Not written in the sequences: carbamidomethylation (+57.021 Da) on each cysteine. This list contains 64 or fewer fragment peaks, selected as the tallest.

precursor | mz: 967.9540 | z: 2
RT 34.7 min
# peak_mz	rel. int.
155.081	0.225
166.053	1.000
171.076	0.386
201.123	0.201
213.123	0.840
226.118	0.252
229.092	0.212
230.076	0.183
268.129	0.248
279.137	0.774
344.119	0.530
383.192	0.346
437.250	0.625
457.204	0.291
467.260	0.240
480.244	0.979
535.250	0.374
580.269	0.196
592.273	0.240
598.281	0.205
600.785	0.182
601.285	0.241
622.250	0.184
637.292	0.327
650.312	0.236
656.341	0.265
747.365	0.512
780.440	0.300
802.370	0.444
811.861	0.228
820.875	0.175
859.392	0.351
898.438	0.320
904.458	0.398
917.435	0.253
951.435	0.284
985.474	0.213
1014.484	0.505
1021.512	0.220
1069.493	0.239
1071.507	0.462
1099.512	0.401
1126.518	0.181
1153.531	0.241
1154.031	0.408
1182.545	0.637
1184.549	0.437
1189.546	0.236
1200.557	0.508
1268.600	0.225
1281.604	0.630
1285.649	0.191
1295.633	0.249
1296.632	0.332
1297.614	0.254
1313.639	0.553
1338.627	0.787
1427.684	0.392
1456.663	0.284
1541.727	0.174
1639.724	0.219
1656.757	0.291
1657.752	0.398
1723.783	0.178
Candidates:
1. SIVHPSYNSNTLNNDIM(ox) | very strong
Share of listed intensity explained: 40% | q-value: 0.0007 | Protein match: Serine protease 1 (PRSS1, P00760)
Matched peaks: y1 166.053; b2 201.123; y2 279.137; internal NND 344.119; b4 437.250; internal LNND 457.204; b11-NH3(2+) 592.273; b11(2+) 600.785; b11(2+) 13C 601.285; y5 622.250; b8 898.438; b9 985.474; b10 1099.512; b11-H2O 1182.545; b11 1200.557; a12 1285.649; b12-H2O 1295.633; b12-NH3 1296.632; b12 1313.639; b13 1427.684; b14 1541.727; b15-NH3 1639.724; b15 1656.757; b15 13C 1657.752

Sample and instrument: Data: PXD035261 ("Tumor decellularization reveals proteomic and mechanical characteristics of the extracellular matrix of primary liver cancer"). Source organism: Homo sapiens. The proteins had been digested by trypsin. Run on Orbitrap Fusion Lumos, fragmented with HCD.